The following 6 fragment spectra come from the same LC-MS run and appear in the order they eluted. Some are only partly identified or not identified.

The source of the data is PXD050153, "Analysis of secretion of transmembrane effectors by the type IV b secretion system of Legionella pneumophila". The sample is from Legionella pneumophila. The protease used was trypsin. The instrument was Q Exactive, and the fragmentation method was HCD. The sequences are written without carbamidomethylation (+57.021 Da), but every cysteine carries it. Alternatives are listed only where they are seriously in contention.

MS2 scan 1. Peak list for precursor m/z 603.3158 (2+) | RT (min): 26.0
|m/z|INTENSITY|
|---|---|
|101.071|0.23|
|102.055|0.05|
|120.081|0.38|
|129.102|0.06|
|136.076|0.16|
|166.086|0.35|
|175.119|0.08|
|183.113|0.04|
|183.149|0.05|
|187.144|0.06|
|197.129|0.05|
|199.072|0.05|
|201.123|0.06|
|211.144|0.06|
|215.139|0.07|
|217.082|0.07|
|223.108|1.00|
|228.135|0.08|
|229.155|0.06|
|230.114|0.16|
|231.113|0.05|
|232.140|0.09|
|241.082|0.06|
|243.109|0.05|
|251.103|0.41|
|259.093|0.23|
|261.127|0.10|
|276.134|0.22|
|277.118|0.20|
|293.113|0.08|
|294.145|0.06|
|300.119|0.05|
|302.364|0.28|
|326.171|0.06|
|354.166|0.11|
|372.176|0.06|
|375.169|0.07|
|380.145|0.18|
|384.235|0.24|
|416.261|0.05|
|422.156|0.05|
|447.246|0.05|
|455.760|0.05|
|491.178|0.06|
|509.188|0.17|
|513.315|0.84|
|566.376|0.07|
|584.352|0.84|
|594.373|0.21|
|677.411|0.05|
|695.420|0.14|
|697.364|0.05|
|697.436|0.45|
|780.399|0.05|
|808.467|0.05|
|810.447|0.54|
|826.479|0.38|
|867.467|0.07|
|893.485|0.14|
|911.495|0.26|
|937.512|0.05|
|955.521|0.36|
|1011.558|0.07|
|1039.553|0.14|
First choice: SYEQ(deam)IAPAIGR, probability 90%
Intensity explained: 53%; Bonds covered: 8 of 10
Annotation:
102.055 immonium E
136.076 immonium Y
175.119 y1
223.108 a2
232.140 y2
241.082 int. EQ(deam)-H2O
251.103 b2
259.093 int. EQ(deam)
293.113 int. YE
354.166 int. EQ(deam)I-H2O
372.176 int. EQ(deam)I
380.145 b3
416.261 y4
422.156 int. YEQ(deam)
491.178 b4-H2O
509.188 b4
513.315 y5
584.352 y6
697.436 y7
826.479 y8
937.512 y9-H2O
955.521 y9

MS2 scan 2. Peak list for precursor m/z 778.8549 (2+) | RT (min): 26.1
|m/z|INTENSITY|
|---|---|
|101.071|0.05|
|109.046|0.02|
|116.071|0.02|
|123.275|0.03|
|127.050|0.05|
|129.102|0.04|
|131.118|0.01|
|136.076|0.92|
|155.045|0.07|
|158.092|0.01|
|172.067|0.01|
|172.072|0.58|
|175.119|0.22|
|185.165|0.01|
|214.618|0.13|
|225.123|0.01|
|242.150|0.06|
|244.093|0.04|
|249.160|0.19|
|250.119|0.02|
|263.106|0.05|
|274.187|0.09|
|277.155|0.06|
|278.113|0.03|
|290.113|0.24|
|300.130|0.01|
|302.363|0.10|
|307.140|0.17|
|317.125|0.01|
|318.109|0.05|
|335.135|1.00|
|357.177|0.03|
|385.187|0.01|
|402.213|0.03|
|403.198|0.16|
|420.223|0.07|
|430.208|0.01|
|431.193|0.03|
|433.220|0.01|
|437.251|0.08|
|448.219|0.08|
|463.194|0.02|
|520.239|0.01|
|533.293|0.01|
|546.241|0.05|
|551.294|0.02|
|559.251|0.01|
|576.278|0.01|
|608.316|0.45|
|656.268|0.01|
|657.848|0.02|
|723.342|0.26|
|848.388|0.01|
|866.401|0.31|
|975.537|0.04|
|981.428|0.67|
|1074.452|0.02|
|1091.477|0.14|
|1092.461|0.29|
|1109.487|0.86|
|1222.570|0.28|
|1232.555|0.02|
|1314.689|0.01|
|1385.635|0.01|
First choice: GNYIQDE(me)DGNYVR, probability 90%
Intensity explained: 87%; Bonds covered: 11 of 12
Annotation:
101.071 immonium Q
136.076 immonium Y
155.045 b2-NH3
158.092 y1-NH3
172.072 b2
175.119 y1
242.150 int. IQ
244.093 int. QD
249.160 int. YI-CO
250.119 int. NY-CO
274.187 y2
277.155 int. YI
278.113 int. NY
307.140 a3
317.125 b3-H2O
318.109 b3-NH3
335.135 b3
357.177 int. IQD
420.223 y3-NH3
430.208 b4-H2O
431.193 b4-NH3
437.251 y3
448.219 b4
520.239 int. YIQD
546.241 y9-H2O²⁺
551.294 y4
559.251 b5-NH3
576.278 b5
608.316 y5
723.342 y6
848.388 y7-H2O
866.401 y7
981.428 y8
1091.477 y9-H2O
1092.461 y9-NH3
1109.487 y9
1222.570 y10
1385.635 y11

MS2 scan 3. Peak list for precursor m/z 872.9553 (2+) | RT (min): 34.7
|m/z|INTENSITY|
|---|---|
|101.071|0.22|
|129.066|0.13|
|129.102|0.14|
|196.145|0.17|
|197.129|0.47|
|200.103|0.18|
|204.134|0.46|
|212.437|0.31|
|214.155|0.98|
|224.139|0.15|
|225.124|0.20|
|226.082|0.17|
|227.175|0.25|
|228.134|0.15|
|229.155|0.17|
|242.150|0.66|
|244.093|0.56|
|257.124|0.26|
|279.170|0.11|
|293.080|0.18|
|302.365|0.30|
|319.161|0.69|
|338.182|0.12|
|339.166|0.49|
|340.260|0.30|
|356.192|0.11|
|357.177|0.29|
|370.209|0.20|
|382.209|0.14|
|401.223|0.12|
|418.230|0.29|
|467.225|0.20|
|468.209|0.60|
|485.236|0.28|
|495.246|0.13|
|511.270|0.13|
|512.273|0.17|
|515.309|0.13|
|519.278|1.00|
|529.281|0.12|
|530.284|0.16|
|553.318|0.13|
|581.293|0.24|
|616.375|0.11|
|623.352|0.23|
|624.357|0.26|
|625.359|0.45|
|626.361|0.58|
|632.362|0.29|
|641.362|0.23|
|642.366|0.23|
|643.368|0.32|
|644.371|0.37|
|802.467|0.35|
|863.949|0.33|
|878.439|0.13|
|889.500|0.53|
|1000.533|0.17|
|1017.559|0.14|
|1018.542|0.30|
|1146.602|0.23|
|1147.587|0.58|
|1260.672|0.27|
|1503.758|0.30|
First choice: QINELEQ(deam)SGLITVDGK, probability 95%
Intensity explained: 61%; Bonds covered: 12 of 15
Annotation:
101.071 a1
129.102 y1-H2O
204.134 y2
214.155 a2
224.139 b2-H2O
225.124 b2-NH3
226.082 int. NE-H2O
227.175 int. LI
228.134 int. IN
242.150 b2
244.093 int. NE
319.161 y3
338.182 b3-H2O
339.166 b3-NH3
356.192 b3
357.177 int. INE
418.230 y4
467.225 b4-H2O
468.209 b4-NH3
485.236 b4
519.278 y5
581.293 b5-NH3
632.362 y6
802.467 y8
863.949 precursor-H2O²⁺
889.500 y9
1000.533 y10-H2O
1018.542 y10
1147.587 y11
1260.672 y12
1503.758 y14

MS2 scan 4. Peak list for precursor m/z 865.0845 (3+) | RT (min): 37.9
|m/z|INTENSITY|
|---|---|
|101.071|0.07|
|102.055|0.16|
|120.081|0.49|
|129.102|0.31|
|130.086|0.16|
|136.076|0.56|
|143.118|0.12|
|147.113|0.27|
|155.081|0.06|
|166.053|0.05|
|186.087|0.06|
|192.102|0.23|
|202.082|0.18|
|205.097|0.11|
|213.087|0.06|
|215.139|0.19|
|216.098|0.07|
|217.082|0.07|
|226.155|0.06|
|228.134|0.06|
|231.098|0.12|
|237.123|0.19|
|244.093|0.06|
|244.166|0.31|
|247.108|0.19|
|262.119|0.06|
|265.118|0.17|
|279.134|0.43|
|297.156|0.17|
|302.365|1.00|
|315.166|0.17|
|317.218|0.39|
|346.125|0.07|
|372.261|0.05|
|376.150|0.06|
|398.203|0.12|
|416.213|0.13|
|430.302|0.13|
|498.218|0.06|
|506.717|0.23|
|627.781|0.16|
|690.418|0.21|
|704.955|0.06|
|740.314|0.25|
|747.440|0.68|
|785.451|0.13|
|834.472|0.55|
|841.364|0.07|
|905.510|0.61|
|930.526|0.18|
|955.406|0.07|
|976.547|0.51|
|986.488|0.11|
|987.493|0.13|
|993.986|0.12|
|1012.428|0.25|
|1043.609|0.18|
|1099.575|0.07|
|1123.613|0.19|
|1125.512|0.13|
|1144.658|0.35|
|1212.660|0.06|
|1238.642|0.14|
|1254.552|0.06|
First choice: YTENVTDATEEQINQ(deam)AANDLKPK, probability 50% / YTENVTDATEEQIN(deam)QAANDLKPK, probability 40%
Protein match: Cytochrome bd-I ubiquinol oxidase subunit CydA (JBJ86_12405, A0AAN5PJI9)
Annotation, taking the likeliest candidate:
101.071 immonium Q
102.055 immonium E
129.102 y1-H2O
130.086 y1-NH3
136.076 immonium Y
147.113 y1
226.155 y2-H2O
237.123 a2
244.166 y2
247.108 b2-H2O
265.118 b2
372.261 y3
376.150 b3-H2O
785.451 y7
993.986 y18²⁺
1099.575 y10
1212.660 y11

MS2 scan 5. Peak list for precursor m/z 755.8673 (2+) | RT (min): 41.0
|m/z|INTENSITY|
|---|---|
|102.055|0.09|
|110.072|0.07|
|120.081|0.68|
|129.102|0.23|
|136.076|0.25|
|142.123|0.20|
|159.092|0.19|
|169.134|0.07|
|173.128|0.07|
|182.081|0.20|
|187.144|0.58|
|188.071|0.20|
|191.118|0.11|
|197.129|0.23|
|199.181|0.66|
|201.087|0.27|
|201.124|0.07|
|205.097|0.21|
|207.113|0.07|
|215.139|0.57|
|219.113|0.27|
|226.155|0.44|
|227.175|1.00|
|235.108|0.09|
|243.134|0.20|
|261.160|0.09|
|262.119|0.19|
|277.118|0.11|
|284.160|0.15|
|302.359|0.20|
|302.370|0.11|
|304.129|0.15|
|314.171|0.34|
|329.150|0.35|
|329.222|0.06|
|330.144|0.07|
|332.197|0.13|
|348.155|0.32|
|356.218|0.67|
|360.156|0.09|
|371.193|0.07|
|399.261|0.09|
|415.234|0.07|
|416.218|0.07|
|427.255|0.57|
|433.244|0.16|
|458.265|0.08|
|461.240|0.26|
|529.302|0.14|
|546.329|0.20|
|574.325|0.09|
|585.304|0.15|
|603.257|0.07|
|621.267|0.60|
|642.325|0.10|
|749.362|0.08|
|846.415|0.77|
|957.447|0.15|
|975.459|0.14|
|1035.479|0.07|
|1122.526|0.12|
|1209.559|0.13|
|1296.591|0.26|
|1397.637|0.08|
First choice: ITSSFEPKPFDGW, probability 99%
Intensity explained: 39%; Bonds covered: 10 of 12
Annotation:
102.055 immonium E
120.081 immonium F
159.092 immonium W
187.144 a2
197.129 b2-H2O
205.097 y1
215.139 b2
262.119 y2
284.160 b3-H2O
360.156 int. PFD
371.193 b4-H2O
585.304 int. PKPFD
603.257 y5-H2O
621.267 y5
642.325 int. PKPFDG
749.362 y6
846.415 y7
957.447 y8-H2O
975.459 y8
1122.526 y9
1209.559 y10
1296.591 y11
1397.637 y12

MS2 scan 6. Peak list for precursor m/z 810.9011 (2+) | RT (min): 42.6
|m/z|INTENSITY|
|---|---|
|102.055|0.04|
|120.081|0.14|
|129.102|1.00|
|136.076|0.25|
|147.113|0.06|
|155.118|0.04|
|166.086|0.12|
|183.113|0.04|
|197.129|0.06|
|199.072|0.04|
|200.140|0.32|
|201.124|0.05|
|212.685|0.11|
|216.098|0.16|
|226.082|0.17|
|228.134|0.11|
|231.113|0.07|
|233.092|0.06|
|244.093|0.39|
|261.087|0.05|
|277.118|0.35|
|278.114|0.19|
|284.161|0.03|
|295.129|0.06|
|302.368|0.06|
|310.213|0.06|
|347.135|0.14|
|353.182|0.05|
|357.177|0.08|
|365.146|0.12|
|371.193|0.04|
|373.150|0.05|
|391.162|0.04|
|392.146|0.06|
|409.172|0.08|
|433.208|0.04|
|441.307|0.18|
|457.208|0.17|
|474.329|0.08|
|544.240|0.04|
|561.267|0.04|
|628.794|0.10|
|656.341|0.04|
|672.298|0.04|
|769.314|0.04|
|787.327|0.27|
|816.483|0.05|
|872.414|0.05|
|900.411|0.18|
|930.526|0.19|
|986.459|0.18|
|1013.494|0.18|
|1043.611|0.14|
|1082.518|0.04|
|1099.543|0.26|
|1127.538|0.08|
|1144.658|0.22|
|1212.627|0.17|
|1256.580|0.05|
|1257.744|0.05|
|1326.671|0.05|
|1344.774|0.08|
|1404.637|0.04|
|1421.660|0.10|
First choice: AKPPFDSQDIINEF, probability 99%
Intensity explained: 31%; Bonds covered: 7 of 13
Annotation:
102.055 immonium E
120.081 immonium F
166.086 y1
183.113 b2-NH3
200.140 b2
277.118 y2-H2O
295.129 y2
357.177 int. QDI
391.162 y3-H2O
392.146 y3-NH3
409.172 y3
457.208 int. PPFD
544.240 int. PPFDS
656.341 b6
672.298 int. PPFDSQ
986.459 b9
1082.518 b10-NH3
1099.543 b10
1212.627 b11
1326.671 b12
1404.637 y12-NH3
1421.660 y12